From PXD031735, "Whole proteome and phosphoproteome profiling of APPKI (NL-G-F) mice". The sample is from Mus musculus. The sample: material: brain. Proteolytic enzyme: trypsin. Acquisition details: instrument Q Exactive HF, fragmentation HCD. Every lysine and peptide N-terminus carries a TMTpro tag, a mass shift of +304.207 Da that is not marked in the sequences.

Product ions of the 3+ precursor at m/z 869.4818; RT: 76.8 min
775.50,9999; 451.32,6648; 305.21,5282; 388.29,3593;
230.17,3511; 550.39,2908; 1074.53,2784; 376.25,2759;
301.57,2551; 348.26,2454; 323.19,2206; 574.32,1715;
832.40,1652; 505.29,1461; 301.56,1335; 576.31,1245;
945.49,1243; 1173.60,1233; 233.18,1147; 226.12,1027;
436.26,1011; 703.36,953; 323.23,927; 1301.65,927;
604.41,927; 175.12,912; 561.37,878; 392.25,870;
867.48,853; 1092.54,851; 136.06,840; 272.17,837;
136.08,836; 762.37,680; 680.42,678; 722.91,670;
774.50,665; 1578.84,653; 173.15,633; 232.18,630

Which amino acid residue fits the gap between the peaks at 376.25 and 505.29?
Difference 129.04, in line with glutamate (E) (residue mass 129.04).

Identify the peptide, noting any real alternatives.
AES(ph)EELEVQKPQVK - 99%

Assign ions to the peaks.
226.12: int PQ | 305.21: whole tag | 348.26: a1 | 376.25: b1 | 451.32: y1 | 505.29: b2 | 550.39: y2 | 561.37: int QK | 574.32: b3-H3PO4 | 604.41: y5++ | 703.36: b4-H3PO4 | 775.50: y4 | 832.40: b5-H3PO4 | 867.48: b10-H3PO4++ | 945.49: b6-H3PO4 | 1074.53: b7-H3PO4 | 1173.60: b8-H3PO4 | 1301.65: b9-H3PO4

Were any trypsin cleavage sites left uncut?
Missed cleavages: none.